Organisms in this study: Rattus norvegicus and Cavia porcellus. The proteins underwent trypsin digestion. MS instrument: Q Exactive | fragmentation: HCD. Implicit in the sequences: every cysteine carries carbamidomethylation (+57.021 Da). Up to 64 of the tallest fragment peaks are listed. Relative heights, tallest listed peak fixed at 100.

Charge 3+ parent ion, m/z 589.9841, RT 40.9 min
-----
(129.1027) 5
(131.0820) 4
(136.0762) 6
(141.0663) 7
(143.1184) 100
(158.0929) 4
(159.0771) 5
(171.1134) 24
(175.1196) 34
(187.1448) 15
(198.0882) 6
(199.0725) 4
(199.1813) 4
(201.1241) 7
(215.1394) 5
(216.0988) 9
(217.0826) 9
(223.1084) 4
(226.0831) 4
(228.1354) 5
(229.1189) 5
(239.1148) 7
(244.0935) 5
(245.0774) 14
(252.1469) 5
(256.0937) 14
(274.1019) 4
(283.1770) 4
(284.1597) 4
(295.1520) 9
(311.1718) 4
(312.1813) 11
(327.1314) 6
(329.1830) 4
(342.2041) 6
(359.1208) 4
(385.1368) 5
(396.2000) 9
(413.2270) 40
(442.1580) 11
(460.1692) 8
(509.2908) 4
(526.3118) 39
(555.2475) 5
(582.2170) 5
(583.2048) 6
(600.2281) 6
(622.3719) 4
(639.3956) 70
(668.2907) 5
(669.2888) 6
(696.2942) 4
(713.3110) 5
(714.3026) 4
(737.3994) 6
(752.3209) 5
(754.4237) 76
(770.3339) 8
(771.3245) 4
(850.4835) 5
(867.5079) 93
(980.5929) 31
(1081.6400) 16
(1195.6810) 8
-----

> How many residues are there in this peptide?
16 residues.

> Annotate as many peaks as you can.
- 175.1196: y1 +R
- 312.1813: y2 +H
- 413.2270: y3 +T
- 526.3118: y4 +I
- 639.3956: y5 +I
- 754.4237: y6 +D
- 867.5079: y7 +I
- 980.5929: y8 +I
- 1081.6400: y9 +T
- 1195.6810: y10 +N
- 171.1134: b2 +GL
- 228.1354: b3 +G
- 329.1830: b4 +T
- 158.0929: y1-NH3
- 295.1520: y2-NH3
- 396.2000: y3-NH3
- 622.3719: y5-NH3
- 737.3994: y6-NH3
- 850.4835: y7-NH3
- 311.1718: b4-H2O
- 555.2475: b6-H2O
- 669.2888: b7-H2O
- 770.3339: b8-H2O
- 771.3245: b8-NH3
- 143.1184: a2
- 131.0820: int. GT-CO
- 141.0663: int. GT-H2O
- 159.0771: int. GT
- 187.1448: int. TI-CO
- 198.0882: int. NT-H2O
- 199.0725: int. TD-H2O
- 201.1241: int. ID-CO
- 215.1394: int. TI
- 216.0988: int. NT
- 217.0826: int. TD
- 226.0831: int. EN-H2O
- 229.1189: int. ID
- 239.1148: int. TH
- 244.0935: int. EN
- 245.0774: int. DE
- 256.0937: int. GTD-H2O
- 274.1019: int. GTD
- 342.2041: int. IID
- 359.1208: int. DEN
- 460.1692: int. TDEN

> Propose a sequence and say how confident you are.
GLGTDENTIIDIITHR 0.99

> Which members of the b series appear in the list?
b2, b3 and b4.

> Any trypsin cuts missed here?
There are none.